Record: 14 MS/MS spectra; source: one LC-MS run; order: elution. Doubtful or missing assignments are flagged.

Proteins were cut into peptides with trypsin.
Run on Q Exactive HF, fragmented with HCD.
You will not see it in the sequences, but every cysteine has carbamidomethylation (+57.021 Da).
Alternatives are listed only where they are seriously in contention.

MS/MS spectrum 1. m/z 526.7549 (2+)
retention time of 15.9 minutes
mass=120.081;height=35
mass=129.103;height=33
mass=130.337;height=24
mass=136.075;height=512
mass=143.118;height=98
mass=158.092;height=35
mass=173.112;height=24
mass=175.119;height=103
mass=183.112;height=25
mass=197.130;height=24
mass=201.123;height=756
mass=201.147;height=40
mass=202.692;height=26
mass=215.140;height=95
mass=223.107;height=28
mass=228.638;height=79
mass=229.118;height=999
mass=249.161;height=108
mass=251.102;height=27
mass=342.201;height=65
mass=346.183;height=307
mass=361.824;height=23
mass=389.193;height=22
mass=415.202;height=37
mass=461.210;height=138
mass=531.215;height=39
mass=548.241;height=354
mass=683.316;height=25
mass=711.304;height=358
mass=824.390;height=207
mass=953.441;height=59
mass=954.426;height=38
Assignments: 136.075 -> Imm-Y, 158.092 -> y1-NH3, 175.119 -> y1, 201.123 -> a2, 223.107 -> YS-CO internal, 229.118 -> b2, 251.102 -> YS internal, 342.201 -> b3, 346.183 -> y3, 461.210 -> y4, 531.215 -> y5-NH3, 548.241 -> y5, 711.304 -> y6, 824.390 -> y7, 953.441 -> y8
Peptide: VEIYSN[Deamidated]GNR (confidence 98%)
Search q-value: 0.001

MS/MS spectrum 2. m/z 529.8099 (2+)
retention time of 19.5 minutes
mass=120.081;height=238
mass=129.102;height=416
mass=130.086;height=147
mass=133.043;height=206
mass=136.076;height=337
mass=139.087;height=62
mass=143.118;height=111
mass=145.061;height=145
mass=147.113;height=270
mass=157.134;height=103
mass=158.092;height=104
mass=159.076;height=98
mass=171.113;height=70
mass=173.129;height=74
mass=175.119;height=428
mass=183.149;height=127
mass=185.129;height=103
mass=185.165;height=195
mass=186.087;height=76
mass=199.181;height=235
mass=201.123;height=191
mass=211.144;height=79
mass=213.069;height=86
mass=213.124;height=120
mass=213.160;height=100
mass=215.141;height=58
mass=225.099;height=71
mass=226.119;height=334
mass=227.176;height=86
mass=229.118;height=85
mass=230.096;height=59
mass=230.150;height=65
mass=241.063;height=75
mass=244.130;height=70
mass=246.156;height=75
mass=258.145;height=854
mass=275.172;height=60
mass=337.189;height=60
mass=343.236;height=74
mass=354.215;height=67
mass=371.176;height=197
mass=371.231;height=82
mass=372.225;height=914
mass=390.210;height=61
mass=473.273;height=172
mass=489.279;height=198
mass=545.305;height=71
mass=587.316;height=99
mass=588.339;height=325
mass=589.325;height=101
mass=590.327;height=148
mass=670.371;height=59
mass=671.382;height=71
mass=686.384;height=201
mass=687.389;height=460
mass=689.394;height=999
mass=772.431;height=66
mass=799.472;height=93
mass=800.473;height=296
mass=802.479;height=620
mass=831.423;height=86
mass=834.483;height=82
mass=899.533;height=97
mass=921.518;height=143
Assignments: 129.102 -> y1-H2O, 130.086 -> y1-NH3, 145.061 -> b2, 147.113 -> y1, 230.150 -> a3, 258.145 -> b3, 275.172 -> y2, 343.236 -> a4, 354.215 -> y3-H2O, 371.231 -> b4, 372.225 -> y3, 473.273 -> y4, 587.316 -> y5, 686.384 -> y6, 687.389 -> y6 13C, 799.472 -> y7, 800.473 -> y7 13C
Peptide: SGLIVNTPQK as its M+2 isotope (confidence 99%)
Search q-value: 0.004

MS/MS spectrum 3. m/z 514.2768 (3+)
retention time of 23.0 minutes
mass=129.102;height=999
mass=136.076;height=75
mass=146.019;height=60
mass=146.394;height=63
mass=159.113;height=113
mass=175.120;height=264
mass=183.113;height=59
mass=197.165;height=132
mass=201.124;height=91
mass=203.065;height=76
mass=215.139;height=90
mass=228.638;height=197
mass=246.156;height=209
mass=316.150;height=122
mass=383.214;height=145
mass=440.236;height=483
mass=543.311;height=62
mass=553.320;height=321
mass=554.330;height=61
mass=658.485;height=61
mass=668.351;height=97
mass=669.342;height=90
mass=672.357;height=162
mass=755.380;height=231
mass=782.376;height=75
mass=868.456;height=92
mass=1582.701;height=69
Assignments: 175.120 -> y1, 183.113 -> LS-H2O internal, 201.124 -> LS internal, 203.065 -> DS internal, 246.156 -> y2, 316.150 -> LDS internal, 383.214 -> y3, 440.236 -> y4, 543.311 -> b5, 553.320 -> y5, 668.351 -> y6, 672.357 -> b6, 755.380 -> y7, 868.456 -> y8
Peptide: KLDSVELSDLGHAR as its M+1 isotope (confidence 99%)
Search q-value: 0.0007

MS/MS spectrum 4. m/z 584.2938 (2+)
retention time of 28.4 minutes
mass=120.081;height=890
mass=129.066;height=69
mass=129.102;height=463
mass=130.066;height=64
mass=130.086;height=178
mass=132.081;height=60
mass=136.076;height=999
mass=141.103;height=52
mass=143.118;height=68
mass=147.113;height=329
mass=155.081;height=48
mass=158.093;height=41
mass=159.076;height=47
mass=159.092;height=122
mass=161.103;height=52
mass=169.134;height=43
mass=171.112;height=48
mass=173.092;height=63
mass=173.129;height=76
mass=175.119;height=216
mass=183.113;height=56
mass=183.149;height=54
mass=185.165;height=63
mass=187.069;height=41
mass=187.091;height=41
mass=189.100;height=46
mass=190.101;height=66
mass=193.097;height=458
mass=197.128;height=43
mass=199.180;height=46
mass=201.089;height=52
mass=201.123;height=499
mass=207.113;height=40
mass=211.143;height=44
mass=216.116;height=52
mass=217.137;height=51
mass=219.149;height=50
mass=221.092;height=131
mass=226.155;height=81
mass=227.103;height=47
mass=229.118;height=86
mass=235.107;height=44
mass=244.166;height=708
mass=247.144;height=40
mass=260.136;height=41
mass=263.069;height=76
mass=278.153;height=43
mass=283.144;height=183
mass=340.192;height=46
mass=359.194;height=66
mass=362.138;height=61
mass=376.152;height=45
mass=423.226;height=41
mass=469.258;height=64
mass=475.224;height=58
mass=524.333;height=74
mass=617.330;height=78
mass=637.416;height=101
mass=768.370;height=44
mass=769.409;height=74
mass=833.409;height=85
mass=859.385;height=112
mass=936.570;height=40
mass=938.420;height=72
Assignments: 129.102 -> y1-H2O, 130.086 -> y1-NH3, 136.076 -> Imm-Y, 147.113 -> y1, 193.097 -> a2, 221.092 -> b2, 226.155 -> y2-H2O, 244.166 -> y2, 359.194 -> y3, 362.138 -> DM[Oxidation]V internal, 376.152 -> IDM[Oxidation] internal, 475.224 -> IDM[Oxidation]V internal, 769.409 -> y7-CH4SO, 833.409 -> y7
Peptide: GYIDM[Oxidation]VIDPK as its M+1 isotope (confidence 99%)
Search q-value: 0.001

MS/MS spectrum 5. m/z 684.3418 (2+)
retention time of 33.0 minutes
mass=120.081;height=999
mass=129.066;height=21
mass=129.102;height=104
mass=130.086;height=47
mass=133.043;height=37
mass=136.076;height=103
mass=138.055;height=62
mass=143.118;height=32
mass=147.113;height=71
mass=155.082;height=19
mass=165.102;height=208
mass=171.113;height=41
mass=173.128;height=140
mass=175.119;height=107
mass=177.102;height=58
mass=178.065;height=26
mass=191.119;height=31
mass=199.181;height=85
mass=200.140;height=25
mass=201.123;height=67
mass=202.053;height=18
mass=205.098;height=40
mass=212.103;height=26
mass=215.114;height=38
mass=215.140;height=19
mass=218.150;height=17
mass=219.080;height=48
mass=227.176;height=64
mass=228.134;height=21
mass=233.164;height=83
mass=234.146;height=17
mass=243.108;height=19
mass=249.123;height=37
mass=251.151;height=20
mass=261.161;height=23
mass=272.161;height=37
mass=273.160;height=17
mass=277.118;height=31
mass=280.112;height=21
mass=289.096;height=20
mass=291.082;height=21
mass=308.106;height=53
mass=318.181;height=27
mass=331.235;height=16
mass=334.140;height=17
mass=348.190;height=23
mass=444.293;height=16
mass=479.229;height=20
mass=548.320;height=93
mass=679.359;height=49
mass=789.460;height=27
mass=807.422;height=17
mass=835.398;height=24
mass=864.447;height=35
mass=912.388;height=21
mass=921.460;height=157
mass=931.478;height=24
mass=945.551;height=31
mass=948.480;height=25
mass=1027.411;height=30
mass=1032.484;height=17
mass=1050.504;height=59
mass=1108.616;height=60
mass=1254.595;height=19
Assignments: 129.102 -> y1-H2O, 130.086 -> y1-NH3, 147.113 -> y1, 215.140 -> b2, 234.146 -> y2, 272.161 -> b3, 921.460 -> y9, 1032.484 -> b11
Peptide: TLGSSATDGEITSK as its M+1 isotope (confidence 35%); ILIDCGMFQGGR as its M+1 isotope (confidence 15%)
More than one sequence is compatible with the scan.

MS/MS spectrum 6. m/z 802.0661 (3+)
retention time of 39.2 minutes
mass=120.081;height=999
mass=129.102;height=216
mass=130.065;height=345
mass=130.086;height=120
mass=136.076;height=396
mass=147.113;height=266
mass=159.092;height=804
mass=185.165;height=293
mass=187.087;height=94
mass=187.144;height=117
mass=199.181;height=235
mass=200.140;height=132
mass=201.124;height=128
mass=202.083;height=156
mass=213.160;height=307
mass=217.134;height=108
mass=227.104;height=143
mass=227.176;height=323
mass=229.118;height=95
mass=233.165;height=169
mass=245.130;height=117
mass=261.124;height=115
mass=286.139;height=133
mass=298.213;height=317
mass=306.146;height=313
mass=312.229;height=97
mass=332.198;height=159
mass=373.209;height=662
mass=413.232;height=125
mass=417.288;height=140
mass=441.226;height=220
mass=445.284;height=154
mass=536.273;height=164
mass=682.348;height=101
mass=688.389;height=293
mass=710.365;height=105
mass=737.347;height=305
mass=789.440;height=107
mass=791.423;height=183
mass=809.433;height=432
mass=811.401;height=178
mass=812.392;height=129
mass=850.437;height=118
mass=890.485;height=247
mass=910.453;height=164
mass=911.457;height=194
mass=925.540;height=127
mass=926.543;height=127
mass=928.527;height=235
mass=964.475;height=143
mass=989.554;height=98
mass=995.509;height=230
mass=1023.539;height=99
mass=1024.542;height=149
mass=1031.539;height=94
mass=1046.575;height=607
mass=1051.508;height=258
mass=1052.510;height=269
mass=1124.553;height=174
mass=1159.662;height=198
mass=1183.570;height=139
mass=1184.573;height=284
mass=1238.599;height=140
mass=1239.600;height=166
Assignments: 120.081 -> Imm-F, 129.102 -> y1-H2O, 130.086 -> y1-NH3, 136.076 -> Imm-Y, 147.113 -> y1, 159.092 -> Imm-W, 187.087 -> b2-H2O, 201.124 -> TV internal, 202.083 -> SN internal, 227.104 -> PE internal, 261.124 -> YP internal, 373.209 -> y3, 413.232 -> a4, 441.226 -> b4, 536.273 -> y4, 710.365 -> b7, 737.347 -> y6, 791.423 -> b8-H2O, 809.433 -> b8, 850.437 -> y7, 964.475 -> y8, 995.509 -> b9, 1051.508 -> y9, 1052.510 -> y9 13C, 1124.553 -> b10, 1238.599 -> b11, 1239.600 -> b11 13C
Peptide: FGVHPATVWENLSNLSNYPEK as its M+2 isotope (confidence 99%)
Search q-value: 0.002

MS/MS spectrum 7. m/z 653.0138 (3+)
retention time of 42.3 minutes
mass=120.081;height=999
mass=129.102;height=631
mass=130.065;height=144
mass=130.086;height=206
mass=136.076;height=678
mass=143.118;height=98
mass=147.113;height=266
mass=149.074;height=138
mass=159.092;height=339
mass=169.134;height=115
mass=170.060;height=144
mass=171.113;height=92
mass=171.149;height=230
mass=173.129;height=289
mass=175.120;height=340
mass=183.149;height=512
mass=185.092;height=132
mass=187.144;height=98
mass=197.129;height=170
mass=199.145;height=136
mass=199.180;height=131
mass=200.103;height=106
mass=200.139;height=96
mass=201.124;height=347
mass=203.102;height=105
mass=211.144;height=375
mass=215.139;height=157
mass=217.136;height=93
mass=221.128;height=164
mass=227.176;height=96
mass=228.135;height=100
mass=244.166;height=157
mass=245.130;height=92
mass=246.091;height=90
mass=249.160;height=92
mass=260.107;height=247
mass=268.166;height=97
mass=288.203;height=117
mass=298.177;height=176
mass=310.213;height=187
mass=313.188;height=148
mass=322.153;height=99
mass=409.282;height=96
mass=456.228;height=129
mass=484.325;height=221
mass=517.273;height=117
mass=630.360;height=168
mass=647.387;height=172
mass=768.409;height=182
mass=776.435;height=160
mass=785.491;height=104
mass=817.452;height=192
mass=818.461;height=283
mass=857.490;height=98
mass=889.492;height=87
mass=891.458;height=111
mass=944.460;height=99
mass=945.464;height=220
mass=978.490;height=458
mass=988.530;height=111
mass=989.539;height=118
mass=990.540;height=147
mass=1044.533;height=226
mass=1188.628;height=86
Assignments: 136.076 -> Imm-Y, 175.120 -> y1, 200.103 -> b2, 298.177 -> PLS internal, 310.213 -> PLV internal, 313.188 -> b3, 456.228 -> PIMN internal, 484.325 -> y4, 630.360 -> y5-NH3, 647.387 -> y5, 768.409 -> b7, 776.435 -> y6, 891.458 -> y7, 978.490 -> y8, 1188.628 -> y10
Peptide: QAIPIMNPLSDEYPLVR as its M+1 isotope (confidence 98%)
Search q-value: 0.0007

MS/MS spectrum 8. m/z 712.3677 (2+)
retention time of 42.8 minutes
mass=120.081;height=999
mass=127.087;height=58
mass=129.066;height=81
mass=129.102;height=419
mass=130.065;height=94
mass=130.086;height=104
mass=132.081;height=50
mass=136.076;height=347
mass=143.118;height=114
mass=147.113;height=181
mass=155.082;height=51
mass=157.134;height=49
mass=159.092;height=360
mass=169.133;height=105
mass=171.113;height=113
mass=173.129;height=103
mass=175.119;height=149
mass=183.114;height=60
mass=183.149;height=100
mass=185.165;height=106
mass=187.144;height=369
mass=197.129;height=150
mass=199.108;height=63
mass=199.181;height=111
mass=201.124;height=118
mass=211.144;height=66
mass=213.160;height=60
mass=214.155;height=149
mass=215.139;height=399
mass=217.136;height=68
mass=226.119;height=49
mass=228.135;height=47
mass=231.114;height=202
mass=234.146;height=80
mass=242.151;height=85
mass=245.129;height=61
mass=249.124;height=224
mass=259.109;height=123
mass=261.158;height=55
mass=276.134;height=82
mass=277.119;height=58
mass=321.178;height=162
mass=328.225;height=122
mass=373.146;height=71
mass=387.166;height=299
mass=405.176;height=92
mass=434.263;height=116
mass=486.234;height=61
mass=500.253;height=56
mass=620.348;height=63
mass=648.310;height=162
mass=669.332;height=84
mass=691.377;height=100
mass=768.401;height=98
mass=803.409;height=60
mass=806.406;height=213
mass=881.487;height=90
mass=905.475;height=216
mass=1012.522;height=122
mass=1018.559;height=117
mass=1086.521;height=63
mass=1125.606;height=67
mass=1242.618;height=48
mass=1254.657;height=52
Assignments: 120.081 -> Imm-F, 129.102 -> y1-H2O, 130.086 -> y1-NH3, 147.113 -> y1, 159.092 -> Imm-W, 173.129 -> LS-CO internal, 183.114 -> LS-H2O internal, 185.165 -> LV-CO internal, 201.124 -> LS internal, 213.160 -> LV internal, 214.155 -> QL-CO internal, 234.146 -> y2, 242.151 -> QL internal, 249.124 -> a2, 259.109 -> b2-H2O, 276.134 -> FQ internal, 277.119 -> b2, 321.178 -> y3, 387.166 -> b3-H2O, 405.176 -> b3, 434.263 -> y4, 486.234 -> DAWL internal, 500.253 -> b4-H2O, 620.348 -> y5, 691.377 -> y6, 806.406 -> y7, 905.475 -> y8, 1018.559 -> y9
Peptide: EFQLVDAWLSSK as its M+1 isotope (confidence 99%)
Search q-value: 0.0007
Protein match: Spectrin beta, non-erythrocytic 5 (SPTBN5, A0A8V0Z6P5)

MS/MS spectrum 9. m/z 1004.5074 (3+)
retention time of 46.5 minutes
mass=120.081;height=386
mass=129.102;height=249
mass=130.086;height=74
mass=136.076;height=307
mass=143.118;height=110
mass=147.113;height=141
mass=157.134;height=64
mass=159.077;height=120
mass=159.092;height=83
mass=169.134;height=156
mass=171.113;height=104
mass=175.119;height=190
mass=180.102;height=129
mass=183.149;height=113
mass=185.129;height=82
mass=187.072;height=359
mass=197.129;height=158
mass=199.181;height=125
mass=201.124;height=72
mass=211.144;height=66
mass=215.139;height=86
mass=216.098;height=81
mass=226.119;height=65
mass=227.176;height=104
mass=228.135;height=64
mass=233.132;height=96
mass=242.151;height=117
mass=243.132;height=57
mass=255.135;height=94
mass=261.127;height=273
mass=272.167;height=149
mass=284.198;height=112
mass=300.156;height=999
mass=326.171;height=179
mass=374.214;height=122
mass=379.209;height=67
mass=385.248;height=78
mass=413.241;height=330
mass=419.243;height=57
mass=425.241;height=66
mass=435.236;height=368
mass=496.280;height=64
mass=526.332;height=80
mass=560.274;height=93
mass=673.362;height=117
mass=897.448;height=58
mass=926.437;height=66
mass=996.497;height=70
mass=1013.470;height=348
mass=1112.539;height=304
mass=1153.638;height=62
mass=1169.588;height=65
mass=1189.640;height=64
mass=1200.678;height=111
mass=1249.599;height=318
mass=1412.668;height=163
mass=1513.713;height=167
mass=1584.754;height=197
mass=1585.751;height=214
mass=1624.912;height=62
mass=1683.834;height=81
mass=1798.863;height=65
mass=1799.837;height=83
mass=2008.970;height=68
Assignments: 120.081 -> Imm-F, 136.076 -> Imm-Y, 143.118 -> VA-CO internal, 157.134 -> AL-CO internal, 159.077 -> a2, 171.113 -> VA internal, 175.119 -> y1, 183.149 -> PL-CO internal, 185.129 -> AL internal, 187.072 -> b2, 197.129 -> IT-H2O internal, 199.181 -> LI-CO internal, 211.144 -> PL internal, 215.139 -> IT internal, 216.098 -> TN internal, 227.176 -> LI internal, 233.132 -> LM[Oxidation]-CO internal, 261.127 -> LM[Oxidation] internal, 300.156 -> b3, 326.171 -> PLD internal, 374.214 -> ILM[Oxidation] internal, 385.248 -> a4, 413.241 -> b4, 425.241 -> PLDV internal, 435.236 -> y3, 496.280 -> PLDVA internal, 673.362 -> b6, 926.437 -> y7, 1013.470 -> y8, 1112.539 -> y9, 1249.599 -> y10, 1412.668 -> y11, 1513.713 -> y12, 1584.754 -> y13, 1585.751 -> y13 13C, 1683.834 -> y14, 1798.863 -> y15, 2008.970 -> y17
Peptide: DALILM[Oxidation]ITNPLDVATYHVSTQFDYPR as its M+2 isotope (confidence 50%); DAIILM[Oxidation]ITNPLDVATYHVSTQFDYPR as its M+2 isotope (confidence 50%)
Leucine and isoleucine cannot be told apart here.

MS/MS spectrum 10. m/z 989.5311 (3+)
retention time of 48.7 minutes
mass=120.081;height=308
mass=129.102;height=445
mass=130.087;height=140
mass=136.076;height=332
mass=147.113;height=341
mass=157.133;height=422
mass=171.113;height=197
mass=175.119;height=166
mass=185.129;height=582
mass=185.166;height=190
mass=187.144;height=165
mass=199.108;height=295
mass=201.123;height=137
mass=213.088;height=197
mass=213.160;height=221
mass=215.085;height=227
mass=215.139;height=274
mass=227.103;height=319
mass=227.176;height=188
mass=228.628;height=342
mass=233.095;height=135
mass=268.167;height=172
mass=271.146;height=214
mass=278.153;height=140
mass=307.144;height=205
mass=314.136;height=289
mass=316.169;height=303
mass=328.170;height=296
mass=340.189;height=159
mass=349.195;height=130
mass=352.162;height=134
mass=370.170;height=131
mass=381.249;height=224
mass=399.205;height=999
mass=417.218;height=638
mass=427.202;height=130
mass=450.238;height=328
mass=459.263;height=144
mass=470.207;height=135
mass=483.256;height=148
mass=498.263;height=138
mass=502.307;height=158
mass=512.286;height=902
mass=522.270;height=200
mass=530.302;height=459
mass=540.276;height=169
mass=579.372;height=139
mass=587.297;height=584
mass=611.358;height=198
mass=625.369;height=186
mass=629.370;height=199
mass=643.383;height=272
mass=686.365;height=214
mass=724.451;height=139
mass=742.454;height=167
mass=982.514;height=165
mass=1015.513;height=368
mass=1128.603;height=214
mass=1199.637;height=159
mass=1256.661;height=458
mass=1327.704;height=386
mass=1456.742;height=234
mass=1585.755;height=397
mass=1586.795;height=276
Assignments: 129.102 -> y1-H2O, 130.087 -> y1-NH3, 147.113 -> y1, 157.133 -> a2, 171.113 -> GI internal, 185.129 -> b2, 185.166 -> IV-CO internal, 187.144 -> TI-CO internal, 199.108 -> PT internal, 201.123 -> IS internal, 213.160 -> IV internal, 215.085 -> MT-H2O internal, 215.139 -> TI internal, 227.176 -> II internal, 233.095 -> MT internal, 278.153 -> y2, 316.169 -> b3, 349.195 -> y3, 399.205 -> b4-H2O, 417.218 -> b4, 450.238 -> y4, 459.263 -> LMTI internal, 502.307 -> a5, 512.286 -> b5-H2O, 530.302 -> b5, 587.297 -> y5, 625.369 -> b6-H2O, 643.383 -> b6, 686.365 -> y6, 724.451 -> b7-H2O, 742.454 -> b7, 1015.513 -> y9, 1128.603 -> y10, 1199.637 -> y11, 1256.661 -> y12, 1327.704 -> y13, 1456.742 -> y14
Peptide: ALMTIIVVGGGPTGIEEAGAISELVHTAMK as its M+1 isotope (confidence 99%)
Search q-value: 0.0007

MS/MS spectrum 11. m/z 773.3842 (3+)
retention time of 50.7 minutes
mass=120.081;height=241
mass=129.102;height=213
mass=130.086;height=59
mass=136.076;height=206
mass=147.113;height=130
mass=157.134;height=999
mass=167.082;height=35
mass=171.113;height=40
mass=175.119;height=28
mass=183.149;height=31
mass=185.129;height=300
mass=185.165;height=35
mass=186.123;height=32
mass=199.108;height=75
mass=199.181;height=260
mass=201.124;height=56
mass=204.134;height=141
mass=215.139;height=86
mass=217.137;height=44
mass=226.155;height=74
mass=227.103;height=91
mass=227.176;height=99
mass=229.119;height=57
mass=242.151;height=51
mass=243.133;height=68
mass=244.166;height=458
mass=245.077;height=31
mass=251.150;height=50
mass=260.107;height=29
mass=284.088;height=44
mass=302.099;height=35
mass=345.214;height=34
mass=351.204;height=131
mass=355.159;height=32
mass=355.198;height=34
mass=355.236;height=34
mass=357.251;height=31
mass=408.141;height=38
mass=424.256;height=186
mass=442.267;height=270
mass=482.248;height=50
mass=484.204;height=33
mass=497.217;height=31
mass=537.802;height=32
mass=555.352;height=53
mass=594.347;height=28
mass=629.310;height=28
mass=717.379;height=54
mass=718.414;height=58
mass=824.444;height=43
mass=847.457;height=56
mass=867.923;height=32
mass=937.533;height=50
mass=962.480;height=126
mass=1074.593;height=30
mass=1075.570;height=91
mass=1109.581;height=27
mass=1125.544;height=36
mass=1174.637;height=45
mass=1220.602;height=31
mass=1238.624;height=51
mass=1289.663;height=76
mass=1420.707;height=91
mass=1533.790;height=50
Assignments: 120.081 -> Imm-F, 129.102 -> y1-H2O, 130.086 -> y1-NH3, 147.113 -> y1, 186.123 -> y2-H2O, 199.181 -> a2, 204.134 -> y2, 227.176 -> b2, 351.204 -> y3, 355.236 -> b3, 482.248 -> y4, 629.310 -> y5
Peptide: LLQMLEEVDREAFNFMFGK as its M+1 isotope (confidence 90%)
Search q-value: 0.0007
Protein match: HECT domain E3 ubiquitin protein ligase 3 (HECTD3, A0A8V1A9U3)

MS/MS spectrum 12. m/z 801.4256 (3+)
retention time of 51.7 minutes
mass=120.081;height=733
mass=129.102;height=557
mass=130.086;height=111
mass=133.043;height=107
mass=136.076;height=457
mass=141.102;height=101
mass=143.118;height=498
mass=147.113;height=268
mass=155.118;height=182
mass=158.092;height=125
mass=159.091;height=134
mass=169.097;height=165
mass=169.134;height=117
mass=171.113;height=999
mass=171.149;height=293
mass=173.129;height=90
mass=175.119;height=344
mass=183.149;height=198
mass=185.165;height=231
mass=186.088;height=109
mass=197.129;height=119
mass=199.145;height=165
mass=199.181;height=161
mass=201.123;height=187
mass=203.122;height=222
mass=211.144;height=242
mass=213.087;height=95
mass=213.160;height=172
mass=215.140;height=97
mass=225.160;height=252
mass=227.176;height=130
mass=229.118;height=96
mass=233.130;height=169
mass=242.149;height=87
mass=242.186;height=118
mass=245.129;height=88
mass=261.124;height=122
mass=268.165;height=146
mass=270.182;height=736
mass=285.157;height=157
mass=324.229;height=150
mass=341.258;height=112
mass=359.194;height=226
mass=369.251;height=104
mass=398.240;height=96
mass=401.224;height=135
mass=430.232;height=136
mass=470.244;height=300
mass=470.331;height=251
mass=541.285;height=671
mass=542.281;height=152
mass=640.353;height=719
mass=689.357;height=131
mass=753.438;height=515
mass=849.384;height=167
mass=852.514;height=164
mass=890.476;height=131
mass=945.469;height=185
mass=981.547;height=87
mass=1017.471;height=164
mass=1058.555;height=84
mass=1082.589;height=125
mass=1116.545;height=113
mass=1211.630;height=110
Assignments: 129.102 -> y1-H2O, 130.086 -> y1-NH3, 133.043 -> Imm-C(cam), 147.113 -> y1, 197.129 -> b2-CH4SO, 233.130 -> a2, 261.124 -> b2, 359.194 -> y3, 430.232 -> y4, 689.357 -> b6, 849.384 -> b7, 945.469 -> y9, 1017.471 -> b9, 1058.555 -> y10, 1116.545 -> b10, 1211.630 -> b11-H2O
Peptide: M[Oxidation]ISEIVCPAVLLLGEVVMAPDK as its M+2 isotope (confidence 90%)
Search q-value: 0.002

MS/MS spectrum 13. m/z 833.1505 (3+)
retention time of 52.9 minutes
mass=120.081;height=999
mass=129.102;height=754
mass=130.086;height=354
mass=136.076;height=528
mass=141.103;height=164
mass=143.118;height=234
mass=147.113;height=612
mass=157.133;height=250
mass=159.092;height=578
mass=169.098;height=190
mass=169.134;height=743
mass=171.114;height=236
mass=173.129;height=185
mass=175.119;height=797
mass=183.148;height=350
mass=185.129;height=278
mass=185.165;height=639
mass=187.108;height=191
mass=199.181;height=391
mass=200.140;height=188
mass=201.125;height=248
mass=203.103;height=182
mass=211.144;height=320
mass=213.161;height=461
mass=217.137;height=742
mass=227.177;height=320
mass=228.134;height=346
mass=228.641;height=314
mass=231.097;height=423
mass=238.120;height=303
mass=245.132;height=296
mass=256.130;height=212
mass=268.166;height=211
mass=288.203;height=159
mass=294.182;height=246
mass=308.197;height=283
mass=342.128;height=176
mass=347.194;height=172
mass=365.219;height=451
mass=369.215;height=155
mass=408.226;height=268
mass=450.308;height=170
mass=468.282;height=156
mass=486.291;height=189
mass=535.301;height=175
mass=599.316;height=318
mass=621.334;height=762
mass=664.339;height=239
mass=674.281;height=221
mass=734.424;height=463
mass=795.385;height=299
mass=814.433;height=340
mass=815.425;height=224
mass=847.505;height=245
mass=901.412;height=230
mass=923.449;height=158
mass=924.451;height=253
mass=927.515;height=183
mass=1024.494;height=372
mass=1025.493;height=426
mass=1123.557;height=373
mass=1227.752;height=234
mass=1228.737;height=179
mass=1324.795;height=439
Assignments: 120.081 -> Imm-F, 129.102 -> y1-H2O, 130.086 -> y1-NH3, 147.113 -> y1, 185.165 -> a2, 213.161 -> b2, 228.134 -> IGG internal, 268.166 -> PLG internal, 294.182 -> y2, 308.197 -> PPL internal, 365.219 -> PPLG internal, 369.215 -> b4-H2O, 408.226 -> y3, 468.282 -> b5-H2O, 486.291 -> b5, 621.334 -> y6, 734.424 -> y7, 814.433 -> b8, 847.505 -> y8, 927.515 -> b9, 1227.752 -> y12, 1324.795 -> y13
Peptide: IVSSVVNDIIMPPLGLLIGGVNFK as its M+2 isotope (confidence 99%)
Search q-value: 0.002

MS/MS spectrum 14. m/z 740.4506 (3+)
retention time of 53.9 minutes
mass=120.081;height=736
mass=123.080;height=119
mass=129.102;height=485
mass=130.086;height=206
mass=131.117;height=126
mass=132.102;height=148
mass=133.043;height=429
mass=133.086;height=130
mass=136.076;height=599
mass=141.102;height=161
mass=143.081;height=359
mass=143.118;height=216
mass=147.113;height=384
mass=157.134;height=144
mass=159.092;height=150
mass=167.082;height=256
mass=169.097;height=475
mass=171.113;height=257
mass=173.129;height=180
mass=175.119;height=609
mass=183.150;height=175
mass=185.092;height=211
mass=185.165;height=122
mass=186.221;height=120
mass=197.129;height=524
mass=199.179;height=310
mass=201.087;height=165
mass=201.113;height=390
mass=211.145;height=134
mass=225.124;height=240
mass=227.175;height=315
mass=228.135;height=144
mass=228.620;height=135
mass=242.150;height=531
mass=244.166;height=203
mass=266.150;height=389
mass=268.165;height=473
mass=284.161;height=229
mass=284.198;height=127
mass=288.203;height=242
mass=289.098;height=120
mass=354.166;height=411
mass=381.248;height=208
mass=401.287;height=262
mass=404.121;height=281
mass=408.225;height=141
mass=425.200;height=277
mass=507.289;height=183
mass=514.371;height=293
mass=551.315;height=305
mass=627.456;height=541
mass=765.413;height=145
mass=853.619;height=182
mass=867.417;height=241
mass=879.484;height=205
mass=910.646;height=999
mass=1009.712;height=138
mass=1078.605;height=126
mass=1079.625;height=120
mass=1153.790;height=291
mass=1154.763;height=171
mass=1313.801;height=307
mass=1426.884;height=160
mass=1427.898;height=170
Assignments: 133.043 -> Imm-C(cam), 143.081 -> b2, 175.119 -> y1, 242.150 -> b3, 266.150 -> VPS-H2O internal, 268.165 -> AVP internal, 284.161 -> VPS internal, 284.198 -> AVL internal, 288.203 -> y2, 381.248 -> PAVL internal, 401.287 -> y3, 408.225 -> b5-H2O, 507.289 -> b6-H2O, 514.371 -> y4, 551.315 -> PSVPAV internal, 627.456 -> y5, 853.619 -> y7, 910.646 -> y8, 1009.712 -> y9, 1313.801 -> y12, 1426.884 -> y13, 1427.898 -> y13 13C
Peptide: AAVPSVPAVLCGSVGLLLLLLR as its M+1 isotope (confidence 99%)
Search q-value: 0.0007
Protein match: Fatty-acid amide hydrolase 1 (FAAH, A0A8V1A9I7)